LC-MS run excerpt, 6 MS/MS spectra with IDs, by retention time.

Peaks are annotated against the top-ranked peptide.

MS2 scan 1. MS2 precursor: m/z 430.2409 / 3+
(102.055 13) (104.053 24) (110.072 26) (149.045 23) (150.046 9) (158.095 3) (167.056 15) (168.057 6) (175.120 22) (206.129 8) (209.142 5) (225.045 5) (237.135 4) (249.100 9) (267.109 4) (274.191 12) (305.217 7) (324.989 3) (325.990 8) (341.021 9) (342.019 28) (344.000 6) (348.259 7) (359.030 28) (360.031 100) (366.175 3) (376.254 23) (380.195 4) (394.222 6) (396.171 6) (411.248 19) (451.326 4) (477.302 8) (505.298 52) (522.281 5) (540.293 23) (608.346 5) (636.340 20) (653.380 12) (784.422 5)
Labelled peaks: b2 505.298; immonium H 110.072; immonium M 104.053; b1 376.254; y4 540.293; y1 175.120; b3 636.340; y3 411.248; immonium E 102.055; y2 274.191; y5 653.380; internal EH-H2O 249.100; y3++ 206.129; a2 477.302; a1 348.259; whole tag 305.217; y3-NH3 394.222; a3 608.346; y4-H2O 522.281; internal HV-CO 209.142; y6 784.422; internal LEH 380.195; internal EH 267.109; internal HV 237.135; y1-NH3 158.095
Sequences that fit:
- (tmtpro)-AEMLEHVR (prob. 99%)

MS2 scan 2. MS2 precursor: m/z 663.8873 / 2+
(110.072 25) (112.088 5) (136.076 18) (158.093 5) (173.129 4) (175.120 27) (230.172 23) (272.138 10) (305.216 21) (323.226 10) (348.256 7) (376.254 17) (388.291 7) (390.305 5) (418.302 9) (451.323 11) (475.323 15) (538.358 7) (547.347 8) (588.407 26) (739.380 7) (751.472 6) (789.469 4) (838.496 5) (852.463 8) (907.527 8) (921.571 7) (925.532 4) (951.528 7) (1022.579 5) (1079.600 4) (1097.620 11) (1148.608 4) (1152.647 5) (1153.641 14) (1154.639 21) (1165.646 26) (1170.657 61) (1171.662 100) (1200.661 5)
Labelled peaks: y1 175.120; b3 588.407; whole tag 305.216; immonium Y 136.076; b1 376.254; b2 475.323; y2-NH3 272.138; b6-H2O 907.527; y7 852.463; a1 348.256; y6 739.380; y8 951.528; b4 751.472; y1-NH3 158.093; b5 838.496; immonium R-NH3 112.088; b6 925.532
Sequences that fit:
- (tmtpro)-AVLYSSLNR (prob. 90%)

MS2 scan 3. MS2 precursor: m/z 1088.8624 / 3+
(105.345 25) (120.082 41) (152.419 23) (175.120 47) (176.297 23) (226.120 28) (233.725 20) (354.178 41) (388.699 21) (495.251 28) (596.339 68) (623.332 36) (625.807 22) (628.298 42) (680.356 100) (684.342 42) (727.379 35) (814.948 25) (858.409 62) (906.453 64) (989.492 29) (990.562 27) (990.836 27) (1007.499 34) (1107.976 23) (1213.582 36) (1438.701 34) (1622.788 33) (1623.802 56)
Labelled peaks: b5 680.356; b7 906.453; y7 858.409; y14 M+1 1623.802; y1 175.120; y5 628.298; immonium F 120.082; internal PQQ 354.178; b4 623.332; y10 1213.582; y6 727.379; b8 1007.499; y12 1438.701; y14 1622.788; b8-H2O 989.492; internal PQ 226.120
Sequences that fit:
- (tmtpro)-SGSSGPETFNVGSMPSPQQQVMVGQMHR (prob. 90%)

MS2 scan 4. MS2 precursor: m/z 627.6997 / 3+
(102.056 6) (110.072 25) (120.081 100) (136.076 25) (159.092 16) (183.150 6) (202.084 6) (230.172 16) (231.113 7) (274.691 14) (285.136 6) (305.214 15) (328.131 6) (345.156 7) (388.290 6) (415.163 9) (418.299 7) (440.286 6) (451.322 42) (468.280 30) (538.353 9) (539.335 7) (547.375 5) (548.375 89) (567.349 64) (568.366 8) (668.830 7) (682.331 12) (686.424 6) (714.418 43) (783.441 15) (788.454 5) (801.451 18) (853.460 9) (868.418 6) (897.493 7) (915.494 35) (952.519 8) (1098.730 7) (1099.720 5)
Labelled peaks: immonium F 120.081; y2 548.375; b2 567.349; b3 714.418; y1 451.322; b5 915.494; b1 468.280; immonium Y 136.076; b4 801.451; whole tag 305.214; b4-H2O 783.441; y2++ 274.691; internal SN 202.084; a1 440.286; a3 686.424
Sequences that fit:
- (tmtpro)-YVFSNFTAVPK(tmtpro) (prob. 99%)

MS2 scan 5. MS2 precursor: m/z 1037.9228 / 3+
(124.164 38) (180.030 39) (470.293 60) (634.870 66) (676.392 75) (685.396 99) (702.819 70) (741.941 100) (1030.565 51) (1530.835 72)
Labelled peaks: b8++ 741.941; b7++ 685.396; b7-H2O++ 676.392; y14 1530.835; b6++ 634.870; b3++ 470.293; y9 1030.565
Sequences that fit:
- (tmtpro)-K(tmtpro)SDVTETLVTGTQLSQLIEGLDR (prob. 90%)

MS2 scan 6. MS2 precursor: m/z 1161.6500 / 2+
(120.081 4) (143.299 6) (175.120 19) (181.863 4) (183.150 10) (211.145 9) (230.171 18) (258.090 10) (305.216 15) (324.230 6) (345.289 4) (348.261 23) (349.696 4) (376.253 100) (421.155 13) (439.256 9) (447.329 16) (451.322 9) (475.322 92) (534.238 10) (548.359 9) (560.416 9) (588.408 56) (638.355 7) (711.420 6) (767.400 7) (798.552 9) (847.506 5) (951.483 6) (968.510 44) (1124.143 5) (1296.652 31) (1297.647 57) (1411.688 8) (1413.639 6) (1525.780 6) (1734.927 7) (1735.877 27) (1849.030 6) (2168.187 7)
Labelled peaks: b1 376.253; b2 475.322; b3 588.408; y7 968.510; y10 1296.652; a1 348.261; y1 175.120; a2 447.329; whole tag 305.216; internal PC(cam)Y 421.155; internal LP-CO 183.150; internal PC(cam)YL 534.238; internal PC(cam) 258.090; internal PLLD 439.256; a3 560.416; b5 798.552; internal LP 211.145; y4 548.359; y11 1411.688; internal PLLDAQ 638.355; internal LPL 324.230; y7-NH3 951.483; y5 711.420; immonium F 120.081
Sequences that fit:
- (tmtpro)-AVLPLLDAQEPC(cam)YLLFR (prob. 99%)

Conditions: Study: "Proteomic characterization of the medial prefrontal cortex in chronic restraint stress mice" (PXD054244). Taxonomy: Mus musculus. The sample: material: medial prefrontal cortex. Digest: trypsin. Instrument used: Orbitrap Fusion Lumos.